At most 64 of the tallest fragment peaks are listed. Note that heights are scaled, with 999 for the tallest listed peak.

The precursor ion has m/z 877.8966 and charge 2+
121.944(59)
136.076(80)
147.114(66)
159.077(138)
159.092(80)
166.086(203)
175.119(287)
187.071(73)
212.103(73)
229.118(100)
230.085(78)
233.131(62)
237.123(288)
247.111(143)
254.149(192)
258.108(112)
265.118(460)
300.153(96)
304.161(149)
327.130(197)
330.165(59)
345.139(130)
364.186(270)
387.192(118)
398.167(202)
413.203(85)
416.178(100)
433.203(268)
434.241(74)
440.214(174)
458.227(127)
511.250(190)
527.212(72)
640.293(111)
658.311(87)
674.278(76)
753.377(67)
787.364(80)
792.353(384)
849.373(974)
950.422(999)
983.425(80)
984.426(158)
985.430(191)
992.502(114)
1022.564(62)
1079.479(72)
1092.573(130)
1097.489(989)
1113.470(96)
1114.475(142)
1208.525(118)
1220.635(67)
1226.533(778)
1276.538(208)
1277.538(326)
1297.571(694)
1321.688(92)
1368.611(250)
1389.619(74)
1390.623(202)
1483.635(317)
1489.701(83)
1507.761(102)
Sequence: GTIDAAEFTGPFDEER (near certain)
Monoisotopic mass: 1753.7795 Da; Error: -0.5 ppm; Matched intensity: 62%; Backbone bonds with an ion: 12 of 15; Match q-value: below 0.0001; Precursor neutral mass: 1753.779 Da; Order not fixed by the main ion series: G1-T2, P11-D13
Fragment annotation: 159.077 (b2), 175.119 (y1), 187.071 (DA internal), 229.118 (ID internal), 254.149 (b3-H2O), 258.108 (DAA internal), 300.153 (IDA internal), 304.161 (y2), 330.165 (TID internal), 387.192 (b4), 416.178 (y3-NH3), 433.203 (y3), 440.214 (b5-H2O), 458.227 (b5), 511.250 (b6-H2O), 640.293 (b7-H2O), 658.311 (b7), 787.364 (b8-H2O), 792.353 (y6), 849.373 (y7), 950.422 (y8), 1079.479 (y9-H2O), 1097.489 (y9), 1208.525 (y10-H2O), 1226.533 (y10), 1297.571 (y11), 1368.611 (y12), 1483.635 (y13)

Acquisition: The sample analysed here came from Paracoccus denitrificans SD1. Experimental condition: material: cells. Digestion protease: trypsin. The peptide ions were fragmented by HCD; the mass spectrometer was Orbitrap Exploris 480.